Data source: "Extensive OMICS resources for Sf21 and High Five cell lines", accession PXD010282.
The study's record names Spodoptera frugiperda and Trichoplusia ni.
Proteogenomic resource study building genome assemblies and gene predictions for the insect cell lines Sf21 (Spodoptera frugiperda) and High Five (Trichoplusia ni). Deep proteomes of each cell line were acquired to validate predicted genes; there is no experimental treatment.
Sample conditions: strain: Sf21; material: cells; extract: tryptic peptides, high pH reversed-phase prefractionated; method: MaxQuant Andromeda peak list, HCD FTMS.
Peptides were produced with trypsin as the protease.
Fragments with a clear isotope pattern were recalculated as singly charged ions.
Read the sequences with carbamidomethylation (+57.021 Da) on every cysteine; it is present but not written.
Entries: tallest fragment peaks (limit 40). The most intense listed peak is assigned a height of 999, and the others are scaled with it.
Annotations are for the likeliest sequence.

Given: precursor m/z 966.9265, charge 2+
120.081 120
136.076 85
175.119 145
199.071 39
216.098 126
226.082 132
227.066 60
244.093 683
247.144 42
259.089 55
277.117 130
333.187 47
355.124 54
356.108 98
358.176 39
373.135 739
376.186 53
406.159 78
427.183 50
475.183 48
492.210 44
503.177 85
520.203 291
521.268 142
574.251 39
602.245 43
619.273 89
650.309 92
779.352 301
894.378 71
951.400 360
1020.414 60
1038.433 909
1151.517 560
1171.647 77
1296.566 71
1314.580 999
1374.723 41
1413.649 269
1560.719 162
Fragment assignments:
| m/z | ion |
|---|---|
| 175.119 | y1 +R |
| 333.187 | y3 +SA |
| 521.268 | y5 +ST |
| 650.309 | y6 +E |
| 779.352 | y7 +E |
| 894.378 | y8 +D |
| 951.400 | y9 +G |
| 1038.433 | y10 +S |
| 1151.517 | y11 +I |
| 1314.580 | y12 +Y |
| 1413.649 | y13 +V |
| 1560.719 | y14 +F |
| 244.093 | b2 +NE |
| 373.135 | b3 +E |
| 520.203 | b4 +F |
| 619.273 | b5 +V |
| 1020.414 | y10-H2O |
| 1296.566 | y12-H2O |
| 226.082 | b2-H2O |
| 227.066 | b2-NH3 |
| 355.124 | b3-H2O |
| 356.108 | b3-NH3 |
| 503.177 | b4-NH3 |
| 602.245 | b5-NH3 |
| 216.098 | a2 |
| 492.210 | a4 |
| 247.144 | FV internal |
| 277.117 | EF internal |
| 358.176 | EFV-H2O internal |
| 376.186 | EFV internal |
| 406.159 | EEF internal |
| 120.081 | imm. F |
| 136.076 | imm. Y |
Candidate sequences:
* NEEFVYISGDEESTSAR | confident
Modifications: none; Chemical formula: C81H121N21O34; Explained intensity: 95%; Backbone bonds with an ion: 13 of 16; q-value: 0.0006; Residues whose order the peaks leave open: N1-E2, S13-T14, S15-A16